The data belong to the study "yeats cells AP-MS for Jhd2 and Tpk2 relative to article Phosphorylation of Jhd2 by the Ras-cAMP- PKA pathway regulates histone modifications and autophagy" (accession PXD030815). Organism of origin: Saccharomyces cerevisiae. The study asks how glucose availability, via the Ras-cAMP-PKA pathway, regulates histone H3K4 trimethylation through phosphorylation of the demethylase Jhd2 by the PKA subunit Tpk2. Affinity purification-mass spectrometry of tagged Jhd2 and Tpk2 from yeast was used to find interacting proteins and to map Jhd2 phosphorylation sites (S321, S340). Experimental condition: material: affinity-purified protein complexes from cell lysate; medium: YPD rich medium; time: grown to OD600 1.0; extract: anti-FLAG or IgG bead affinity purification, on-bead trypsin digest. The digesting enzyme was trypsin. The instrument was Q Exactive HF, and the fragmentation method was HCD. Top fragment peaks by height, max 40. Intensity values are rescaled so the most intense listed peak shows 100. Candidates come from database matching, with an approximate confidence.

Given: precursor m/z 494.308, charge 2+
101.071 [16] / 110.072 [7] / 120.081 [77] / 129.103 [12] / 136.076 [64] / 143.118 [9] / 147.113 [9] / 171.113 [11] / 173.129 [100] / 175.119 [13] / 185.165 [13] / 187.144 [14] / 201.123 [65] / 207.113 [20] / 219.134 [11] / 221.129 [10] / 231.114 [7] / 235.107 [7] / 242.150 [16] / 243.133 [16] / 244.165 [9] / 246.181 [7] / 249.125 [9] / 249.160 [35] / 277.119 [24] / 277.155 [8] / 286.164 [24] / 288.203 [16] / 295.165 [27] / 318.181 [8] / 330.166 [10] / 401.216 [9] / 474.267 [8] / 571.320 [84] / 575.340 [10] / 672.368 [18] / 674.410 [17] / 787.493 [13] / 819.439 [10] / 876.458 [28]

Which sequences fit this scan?
1. SLIVETVVK (confidence 99%)

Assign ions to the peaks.
129.103 = y1-H2O, 147.113 = y1, 173.129 = a2, 201.123 = b2, 246.181 = y2, 330.166 = internal VET, 575.340 = y5, 674.410 = y6, 787.493 = y7

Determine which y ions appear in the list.
y1, y2, y5, y6 and y7.

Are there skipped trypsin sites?
Missed cleavages: none.

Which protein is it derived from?
Glutamate 5-kinase (PRO1, P32264), residues 35 to 43.